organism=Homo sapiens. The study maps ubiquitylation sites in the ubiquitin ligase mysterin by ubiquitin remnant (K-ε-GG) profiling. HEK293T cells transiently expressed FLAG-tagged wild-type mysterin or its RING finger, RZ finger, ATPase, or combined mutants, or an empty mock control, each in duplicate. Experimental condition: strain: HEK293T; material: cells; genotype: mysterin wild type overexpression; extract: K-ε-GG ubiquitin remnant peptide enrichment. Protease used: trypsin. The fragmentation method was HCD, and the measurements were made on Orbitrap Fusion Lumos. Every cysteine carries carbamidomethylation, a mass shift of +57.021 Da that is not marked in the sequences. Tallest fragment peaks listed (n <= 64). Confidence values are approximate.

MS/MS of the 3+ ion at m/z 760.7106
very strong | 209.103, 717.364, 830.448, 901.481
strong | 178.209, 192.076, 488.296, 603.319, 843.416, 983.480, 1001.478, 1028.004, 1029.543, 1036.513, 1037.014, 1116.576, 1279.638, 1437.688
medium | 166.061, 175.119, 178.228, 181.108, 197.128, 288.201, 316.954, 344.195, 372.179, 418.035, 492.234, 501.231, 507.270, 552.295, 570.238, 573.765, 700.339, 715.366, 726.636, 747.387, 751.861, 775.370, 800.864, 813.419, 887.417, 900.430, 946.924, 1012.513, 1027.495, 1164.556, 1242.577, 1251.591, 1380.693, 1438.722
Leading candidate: AHPVFYQGTYSQALNDAK[+114.0429]R
Estimated probability: 0.99
Runners-up: none found
Modified residues: a diglycine remnant of ubiquitin on K18 | Formula: C101H150N30O31 | Monoisotopic mass: 2279.1083 Da | Error: +0.7 ppm | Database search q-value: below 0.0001 | Protein match: FAS-associated factor 2 (FAF2, Q96CS3) | Position in protein: 150-168
Peak identities: 209.103: b2, 830.448: y6, 717.364: y5, 901.481: y7, 1116.576: y9, 1037.014: y17(2+) M+1, 983.480: b9-H2O, 488.296: y3, 1001.478: b9, 1029.543: y8, 1036.513: y17(2+), 1028.004: y17-NH3(2+), 1437.688: y12, 1279.638: y10, 603.319: y4, 843.416: b7, 344.195: int. PVF, 900.430: b8, 552.295: b5, 175.119: y1, 181.108: a2, 715.366: b6, 1380.693: y11, 1012.513: y8-NH3, 492.234: b9-H2O(2+), 700.339: y5-NH3, 813.419: y6-NH3, 1027.495: y17-H2O(2+), 197.128: int. PV, 1164.556: b10, 1251.591: b11, 573.765: b10-H2O(2+)